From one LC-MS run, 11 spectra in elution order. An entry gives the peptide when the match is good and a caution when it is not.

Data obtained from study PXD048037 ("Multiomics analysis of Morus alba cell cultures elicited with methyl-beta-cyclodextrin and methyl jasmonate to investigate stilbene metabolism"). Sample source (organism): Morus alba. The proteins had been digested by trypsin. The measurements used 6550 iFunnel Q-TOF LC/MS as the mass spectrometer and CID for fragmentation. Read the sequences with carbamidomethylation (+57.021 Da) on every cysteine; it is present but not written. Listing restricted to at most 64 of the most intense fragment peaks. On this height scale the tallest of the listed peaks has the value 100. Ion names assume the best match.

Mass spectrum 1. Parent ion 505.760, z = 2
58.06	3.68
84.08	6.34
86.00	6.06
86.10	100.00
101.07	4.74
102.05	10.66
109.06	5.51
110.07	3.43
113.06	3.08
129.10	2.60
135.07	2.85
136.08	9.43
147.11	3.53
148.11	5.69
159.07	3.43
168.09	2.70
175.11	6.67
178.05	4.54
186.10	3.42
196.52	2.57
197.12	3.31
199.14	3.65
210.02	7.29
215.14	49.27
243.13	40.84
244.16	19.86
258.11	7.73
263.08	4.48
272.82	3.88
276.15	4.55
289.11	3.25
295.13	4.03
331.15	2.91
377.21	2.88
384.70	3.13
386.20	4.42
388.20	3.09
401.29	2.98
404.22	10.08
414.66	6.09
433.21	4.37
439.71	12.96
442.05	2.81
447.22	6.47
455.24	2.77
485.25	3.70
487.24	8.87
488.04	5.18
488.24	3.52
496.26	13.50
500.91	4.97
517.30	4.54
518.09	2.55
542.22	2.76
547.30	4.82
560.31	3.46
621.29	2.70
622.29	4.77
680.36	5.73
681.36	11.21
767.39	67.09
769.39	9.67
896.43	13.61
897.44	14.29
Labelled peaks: none made
Candidate sequences: none found

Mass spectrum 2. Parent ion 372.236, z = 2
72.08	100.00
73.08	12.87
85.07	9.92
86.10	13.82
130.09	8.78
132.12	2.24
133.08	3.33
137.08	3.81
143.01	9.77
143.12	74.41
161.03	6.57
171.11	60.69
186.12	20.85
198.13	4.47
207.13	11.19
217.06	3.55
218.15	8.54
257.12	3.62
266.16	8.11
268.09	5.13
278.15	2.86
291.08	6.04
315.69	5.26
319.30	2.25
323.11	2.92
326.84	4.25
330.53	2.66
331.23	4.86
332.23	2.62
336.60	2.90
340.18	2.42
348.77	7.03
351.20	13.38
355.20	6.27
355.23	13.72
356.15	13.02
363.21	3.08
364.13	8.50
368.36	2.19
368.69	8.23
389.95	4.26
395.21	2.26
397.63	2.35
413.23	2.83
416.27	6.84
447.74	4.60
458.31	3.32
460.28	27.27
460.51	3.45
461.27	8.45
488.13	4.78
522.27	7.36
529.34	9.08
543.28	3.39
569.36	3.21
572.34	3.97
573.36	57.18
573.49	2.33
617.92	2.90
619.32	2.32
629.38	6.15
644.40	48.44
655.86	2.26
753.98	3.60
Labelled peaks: y_2 +AK = 218.15; y_3 +L = 331.23; y_4 +E = 460.28; y_5 +I = 573.36; y_6 +A = 644.40; b_2 +VA = 171.11; b_4 +IE = 413.23; y_1-NH3 = 130.09; a_2 = 143.12; imm V = 72.08; imm L/I = 86.10; imm V 13C = 73.08
Candidate sequences: {"VAIELAK": "60%", "another sequence or form": "40%"}

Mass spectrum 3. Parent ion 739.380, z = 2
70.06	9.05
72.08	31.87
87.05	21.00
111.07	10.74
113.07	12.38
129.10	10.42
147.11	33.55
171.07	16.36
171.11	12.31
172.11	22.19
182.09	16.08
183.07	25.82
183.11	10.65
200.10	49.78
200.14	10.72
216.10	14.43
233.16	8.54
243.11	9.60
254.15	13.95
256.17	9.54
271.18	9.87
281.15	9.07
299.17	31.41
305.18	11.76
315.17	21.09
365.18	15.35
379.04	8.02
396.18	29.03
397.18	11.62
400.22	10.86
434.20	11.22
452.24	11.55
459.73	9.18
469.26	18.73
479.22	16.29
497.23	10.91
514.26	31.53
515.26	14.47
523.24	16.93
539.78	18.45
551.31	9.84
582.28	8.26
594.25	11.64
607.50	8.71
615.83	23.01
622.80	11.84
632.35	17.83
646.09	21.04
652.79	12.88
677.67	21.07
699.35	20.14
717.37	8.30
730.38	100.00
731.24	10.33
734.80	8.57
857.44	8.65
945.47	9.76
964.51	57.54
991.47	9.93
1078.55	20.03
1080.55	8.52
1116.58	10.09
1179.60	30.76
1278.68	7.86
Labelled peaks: none made
Candidate sequences: no peptide assigned

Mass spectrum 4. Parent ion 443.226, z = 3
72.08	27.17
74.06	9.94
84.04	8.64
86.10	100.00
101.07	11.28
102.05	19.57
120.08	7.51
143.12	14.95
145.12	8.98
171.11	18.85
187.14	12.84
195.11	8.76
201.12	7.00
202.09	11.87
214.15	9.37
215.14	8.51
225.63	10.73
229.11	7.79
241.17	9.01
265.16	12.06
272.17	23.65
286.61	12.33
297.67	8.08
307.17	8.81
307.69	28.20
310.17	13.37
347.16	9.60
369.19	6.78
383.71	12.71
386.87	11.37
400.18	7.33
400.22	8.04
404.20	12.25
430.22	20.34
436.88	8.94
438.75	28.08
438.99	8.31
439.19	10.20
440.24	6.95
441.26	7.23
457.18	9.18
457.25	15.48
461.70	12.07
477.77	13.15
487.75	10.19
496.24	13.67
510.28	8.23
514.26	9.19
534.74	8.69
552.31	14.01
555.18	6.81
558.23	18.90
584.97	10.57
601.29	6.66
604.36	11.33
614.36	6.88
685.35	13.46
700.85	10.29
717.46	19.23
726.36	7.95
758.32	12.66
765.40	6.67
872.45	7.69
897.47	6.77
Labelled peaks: y_1(2+) +K = 74.06; y_2 +Y = 310.17; y_3 +F = 457.25; y_5 +DL = 685.35; b_4 = 514.26; b_6 +ED = 758.32; b_4-H2O = 496.24; a_1 = 102.05; imm V = 72.08; imm E-H2O = 84.04; imm L/I = 86.10; imm F = 120.08
Candidate sequences: {"EREVEDLFYK": "50%", "another sequence or form": "50%"}

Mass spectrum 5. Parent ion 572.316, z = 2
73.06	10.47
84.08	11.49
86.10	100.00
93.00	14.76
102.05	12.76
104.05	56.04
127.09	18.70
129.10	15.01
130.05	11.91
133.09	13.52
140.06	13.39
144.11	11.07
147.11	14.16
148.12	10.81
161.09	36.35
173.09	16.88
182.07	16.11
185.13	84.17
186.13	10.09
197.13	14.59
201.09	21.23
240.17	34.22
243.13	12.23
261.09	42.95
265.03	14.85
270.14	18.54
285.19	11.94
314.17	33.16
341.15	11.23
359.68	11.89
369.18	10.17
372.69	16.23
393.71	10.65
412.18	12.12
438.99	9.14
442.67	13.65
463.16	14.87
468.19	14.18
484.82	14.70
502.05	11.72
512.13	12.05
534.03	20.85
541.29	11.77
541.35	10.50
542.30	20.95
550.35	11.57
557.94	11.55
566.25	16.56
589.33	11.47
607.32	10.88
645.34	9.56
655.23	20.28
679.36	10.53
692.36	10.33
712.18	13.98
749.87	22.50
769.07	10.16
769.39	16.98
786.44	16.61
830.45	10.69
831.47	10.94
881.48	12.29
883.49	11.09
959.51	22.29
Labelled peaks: none made
Candidate sequences: unassigned

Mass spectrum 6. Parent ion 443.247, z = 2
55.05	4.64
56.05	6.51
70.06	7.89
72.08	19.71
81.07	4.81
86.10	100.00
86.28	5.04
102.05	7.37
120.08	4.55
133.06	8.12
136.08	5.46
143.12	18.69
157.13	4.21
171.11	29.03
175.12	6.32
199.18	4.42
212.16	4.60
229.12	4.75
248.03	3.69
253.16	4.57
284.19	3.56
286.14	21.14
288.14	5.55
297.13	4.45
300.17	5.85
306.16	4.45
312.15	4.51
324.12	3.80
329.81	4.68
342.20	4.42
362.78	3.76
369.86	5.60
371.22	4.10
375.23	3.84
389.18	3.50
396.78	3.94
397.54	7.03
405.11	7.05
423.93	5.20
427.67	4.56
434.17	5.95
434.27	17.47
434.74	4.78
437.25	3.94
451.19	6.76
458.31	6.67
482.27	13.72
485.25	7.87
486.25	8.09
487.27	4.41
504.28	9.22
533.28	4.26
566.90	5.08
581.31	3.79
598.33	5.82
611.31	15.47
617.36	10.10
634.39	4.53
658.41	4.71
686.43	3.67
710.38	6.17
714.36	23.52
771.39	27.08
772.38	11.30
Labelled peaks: y_1 +R = 175.12; y_4 +SPQ = 487.27; b_2 +DL = 229.12; b_3 +G = 286.14; b_5 +IS = 486.25; imm P = 70.06; imm L/I = 86.10
Candidate sequences: {"DLGISPQR": "30%", "another sequence or form": "70%"}

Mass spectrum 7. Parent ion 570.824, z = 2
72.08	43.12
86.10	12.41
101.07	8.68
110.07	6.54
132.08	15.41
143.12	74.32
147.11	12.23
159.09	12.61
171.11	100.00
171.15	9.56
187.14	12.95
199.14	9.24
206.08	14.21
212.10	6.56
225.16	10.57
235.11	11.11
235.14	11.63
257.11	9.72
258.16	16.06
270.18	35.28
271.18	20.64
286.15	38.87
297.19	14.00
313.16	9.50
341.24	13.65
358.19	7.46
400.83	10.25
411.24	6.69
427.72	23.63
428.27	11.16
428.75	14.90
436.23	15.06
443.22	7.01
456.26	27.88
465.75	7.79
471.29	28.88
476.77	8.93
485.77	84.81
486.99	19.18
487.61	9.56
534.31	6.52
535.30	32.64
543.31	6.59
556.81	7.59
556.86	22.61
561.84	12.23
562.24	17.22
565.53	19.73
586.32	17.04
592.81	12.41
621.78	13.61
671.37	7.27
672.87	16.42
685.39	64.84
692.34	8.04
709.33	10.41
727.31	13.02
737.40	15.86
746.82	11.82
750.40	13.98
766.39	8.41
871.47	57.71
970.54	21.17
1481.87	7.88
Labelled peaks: none made
Candidate sequences: no peptide assigned

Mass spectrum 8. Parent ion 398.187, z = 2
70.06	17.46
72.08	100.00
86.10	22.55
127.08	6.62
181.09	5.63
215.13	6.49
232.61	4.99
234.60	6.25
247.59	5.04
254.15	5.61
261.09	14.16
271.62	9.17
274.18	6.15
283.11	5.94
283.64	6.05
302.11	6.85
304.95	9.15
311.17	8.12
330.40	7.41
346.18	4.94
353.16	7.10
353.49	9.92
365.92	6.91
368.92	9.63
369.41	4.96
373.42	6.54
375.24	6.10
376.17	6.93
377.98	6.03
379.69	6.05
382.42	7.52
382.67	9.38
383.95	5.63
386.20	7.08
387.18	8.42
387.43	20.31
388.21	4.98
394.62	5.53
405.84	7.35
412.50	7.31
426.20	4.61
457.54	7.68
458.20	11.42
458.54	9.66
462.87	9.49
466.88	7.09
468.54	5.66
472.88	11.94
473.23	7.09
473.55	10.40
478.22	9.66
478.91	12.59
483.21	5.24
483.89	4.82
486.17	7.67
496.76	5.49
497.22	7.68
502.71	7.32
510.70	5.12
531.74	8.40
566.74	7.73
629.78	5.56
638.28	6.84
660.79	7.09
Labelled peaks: none made
Candidate sequences: none found

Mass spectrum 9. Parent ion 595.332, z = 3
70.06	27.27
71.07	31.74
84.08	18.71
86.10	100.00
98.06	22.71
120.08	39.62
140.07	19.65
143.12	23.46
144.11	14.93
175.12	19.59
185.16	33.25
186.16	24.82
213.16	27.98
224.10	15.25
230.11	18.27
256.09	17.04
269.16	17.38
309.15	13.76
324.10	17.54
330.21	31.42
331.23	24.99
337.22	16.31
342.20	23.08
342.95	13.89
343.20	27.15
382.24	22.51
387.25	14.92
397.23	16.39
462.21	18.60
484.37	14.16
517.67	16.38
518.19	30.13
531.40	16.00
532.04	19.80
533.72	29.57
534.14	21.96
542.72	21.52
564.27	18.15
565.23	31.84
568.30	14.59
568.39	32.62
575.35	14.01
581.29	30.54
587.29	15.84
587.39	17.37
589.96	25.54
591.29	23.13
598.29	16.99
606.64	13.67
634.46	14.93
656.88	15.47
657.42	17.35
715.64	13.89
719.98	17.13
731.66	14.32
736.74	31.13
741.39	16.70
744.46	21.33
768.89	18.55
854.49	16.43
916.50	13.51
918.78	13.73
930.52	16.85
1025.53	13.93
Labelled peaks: none made
Candidate sequences: unassigned

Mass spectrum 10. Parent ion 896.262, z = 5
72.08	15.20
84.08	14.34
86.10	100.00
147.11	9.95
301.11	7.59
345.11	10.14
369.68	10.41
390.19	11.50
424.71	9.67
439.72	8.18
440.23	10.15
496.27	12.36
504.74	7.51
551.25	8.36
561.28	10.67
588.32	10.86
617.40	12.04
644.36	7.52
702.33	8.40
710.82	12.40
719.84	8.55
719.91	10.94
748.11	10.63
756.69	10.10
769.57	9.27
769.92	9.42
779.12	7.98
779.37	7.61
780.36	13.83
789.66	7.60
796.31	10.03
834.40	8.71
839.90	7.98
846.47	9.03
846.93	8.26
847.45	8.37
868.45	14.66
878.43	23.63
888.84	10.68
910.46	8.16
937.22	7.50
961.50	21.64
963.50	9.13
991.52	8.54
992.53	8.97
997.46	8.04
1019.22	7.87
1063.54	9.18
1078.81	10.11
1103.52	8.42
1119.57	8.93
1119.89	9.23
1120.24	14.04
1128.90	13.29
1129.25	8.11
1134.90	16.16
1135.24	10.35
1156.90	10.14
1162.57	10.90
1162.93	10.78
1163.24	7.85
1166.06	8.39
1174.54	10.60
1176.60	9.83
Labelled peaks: none made
Candidate sequences: no reliable match

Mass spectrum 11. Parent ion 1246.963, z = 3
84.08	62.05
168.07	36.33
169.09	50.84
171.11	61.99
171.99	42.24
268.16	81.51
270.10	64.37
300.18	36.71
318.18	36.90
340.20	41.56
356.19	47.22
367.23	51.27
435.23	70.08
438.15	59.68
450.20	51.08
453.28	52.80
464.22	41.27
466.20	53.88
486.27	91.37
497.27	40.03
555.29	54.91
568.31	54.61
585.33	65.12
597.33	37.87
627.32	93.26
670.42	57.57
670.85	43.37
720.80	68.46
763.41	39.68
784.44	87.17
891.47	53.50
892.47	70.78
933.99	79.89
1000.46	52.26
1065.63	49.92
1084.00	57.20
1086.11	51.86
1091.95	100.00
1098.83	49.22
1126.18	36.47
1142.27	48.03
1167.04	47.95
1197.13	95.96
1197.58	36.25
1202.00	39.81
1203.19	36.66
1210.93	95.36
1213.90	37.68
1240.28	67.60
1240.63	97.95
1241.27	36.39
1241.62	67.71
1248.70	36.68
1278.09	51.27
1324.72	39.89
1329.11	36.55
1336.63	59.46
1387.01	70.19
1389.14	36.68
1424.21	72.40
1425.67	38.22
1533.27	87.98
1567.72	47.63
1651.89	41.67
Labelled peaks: none made
Candidate sequences: unidentified